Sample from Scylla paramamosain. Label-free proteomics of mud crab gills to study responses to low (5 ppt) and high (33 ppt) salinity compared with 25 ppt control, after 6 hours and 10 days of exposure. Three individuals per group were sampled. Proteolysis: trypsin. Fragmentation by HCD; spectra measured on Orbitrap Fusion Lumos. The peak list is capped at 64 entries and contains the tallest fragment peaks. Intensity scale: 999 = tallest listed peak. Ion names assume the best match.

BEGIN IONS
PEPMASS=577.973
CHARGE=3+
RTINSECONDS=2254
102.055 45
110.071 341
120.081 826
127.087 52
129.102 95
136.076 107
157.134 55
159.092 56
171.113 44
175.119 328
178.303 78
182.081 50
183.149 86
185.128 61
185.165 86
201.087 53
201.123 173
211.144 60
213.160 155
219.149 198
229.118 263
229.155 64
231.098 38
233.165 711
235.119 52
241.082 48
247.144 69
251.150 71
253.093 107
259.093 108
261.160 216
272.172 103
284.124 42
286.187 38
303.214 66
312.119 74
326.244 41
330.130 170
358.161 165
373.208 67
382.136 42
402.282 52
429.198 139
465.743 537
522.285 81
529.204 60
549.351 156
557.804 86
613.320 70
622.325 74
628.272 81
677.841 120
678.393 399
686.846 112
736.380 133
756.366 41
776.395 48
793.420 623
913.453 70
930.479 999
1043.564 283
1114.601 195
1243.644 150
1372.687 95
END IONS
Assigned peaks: immonium E (102.055) | immonium H (110.071) | immonium F (120.081) | int. AI-CO (157.134) | y1 (175.119) | int. AI (185.128) | int. EA (201.087) | int. VE-CO (201.123) | int. FV-CO (219.149) | int. VE (229.118) | int. EE-CO (231.098) | a2 (233.165) | int. EE-H2O (241.082) | int. FV (247.144) | int. IH (251.150) | int. HD (253.093) | int. EE (259.093) | b2 (261.160) | y2-NH3 (286.187) | y2 (303.214) | int. EEA-H2O (312.119) | int. EEA (330.130) | int. VEE (358.161) | int. HDE (382.136) | y3 (402.282) | int. VEEA (429.198) | y7^2 (465.743) | y8^2 (522.285) | int. HDEF (529.204) | y4 (549.351) | y9^2 (557.804) | y10-H2O^2 (613.320) | y10^2 (622.325) | y11-H2O^2 (677.841) | y5 (678.393) | y11^2 (686.846) | y12^2 (736.380) | y6-NH3 (776.395) | y6 (793.420) | y7-NH3 (913.453) | y7 (930.479) | y8 (1043.564) | y9 (1114.601) | y10 (1243.644) | y11 (1372.687)
Candidates:
1. LFVEEAIHDEFVKR [high]
Monoisotopic mass: 1730.8992 Da | Share of listed intensity explained: 87% | Bonds covered: 12 of 13 | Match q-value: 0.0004 | Protein match: formyltetrahydrofolate dehydrogenase (O3P69_018098, A0AAW0THQ8) | Residues: 764-777 | Order not fixed by the main ion series: L1-F2